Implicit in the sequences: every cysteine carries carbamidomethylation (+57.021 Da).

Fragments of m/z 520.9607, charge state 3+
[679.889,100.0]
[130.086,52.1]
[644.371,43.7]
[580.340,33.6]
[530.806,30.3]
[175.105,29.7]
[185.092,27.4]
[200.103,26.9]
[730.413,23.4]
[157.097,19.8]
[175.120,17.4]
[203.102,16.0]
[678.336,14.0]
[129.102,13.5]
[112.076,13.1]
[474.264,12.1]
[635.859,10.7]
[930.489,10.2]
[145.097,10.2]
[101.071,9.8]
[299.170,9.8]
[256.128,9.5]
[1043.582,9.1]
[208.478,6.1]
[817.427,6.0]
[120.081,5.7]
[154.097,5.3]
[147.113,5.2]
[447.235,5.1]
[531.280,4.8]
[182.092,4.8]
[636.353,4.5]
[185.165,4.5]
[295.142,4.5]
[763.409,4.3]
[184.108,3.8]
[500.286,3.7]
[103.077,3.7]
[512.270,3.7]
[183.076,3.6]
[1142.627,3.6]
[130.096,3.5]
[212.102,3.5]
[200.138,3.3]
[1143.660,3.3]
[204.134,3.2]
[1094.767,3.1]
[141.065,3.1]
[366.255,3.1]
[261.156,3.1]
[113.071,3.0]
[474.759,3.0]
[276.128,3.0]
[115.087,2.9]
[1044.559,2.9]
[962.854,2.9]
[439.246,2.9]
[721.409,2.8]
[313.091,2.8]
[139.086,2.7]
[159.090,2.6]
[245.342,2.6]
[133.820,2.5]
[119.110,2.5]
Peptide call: TTAQVLIRFPMQR
Assignment confidence: very strong
Next best: nothing close
Modified residues: none
Elemental formula: C69H117N21O18S
Monoisotopic mass: 1559.8606 Da
Mass error: -0.2 ppm
Share of listed intensity explained: 64%
Bonds covered: 8 of 12
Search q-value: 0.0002
Species: Homo sapiens
Order taken from the database: I7-R8, F9-Q12
Labelled peaks: 101.071 is Q immonium, 120.081 is F immonium, 175.105 is a2, 175.120 is y1, 185.092 is b2-H2O, 200.103 is internal AQ, 203.102 is b2, 256.128 is b3-H2O, 299.170 is internal AQV, 474.264 is y7++, 530.806 is y8++, 580.340 is y9++, 635.859 is y10-NH3++, 644.371 is y10++, 678.336 is y5, 679.889 is y11++, 721.409 is y12-H2O++, 730.413 is y12++, 930.489 is y7-NH3, 1043.582 is y8-NH3

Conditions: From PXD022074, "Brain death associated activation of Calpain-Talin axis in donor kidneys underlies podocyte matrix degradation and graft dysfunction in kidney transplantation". Source organism: Homo sapiens. The sample: run type: fraction series; material: kidney cortex biopsy, pooled; fraction: gel slice 16. Protein digestion was performed with trypsin. Instrument | Q Exactive HF.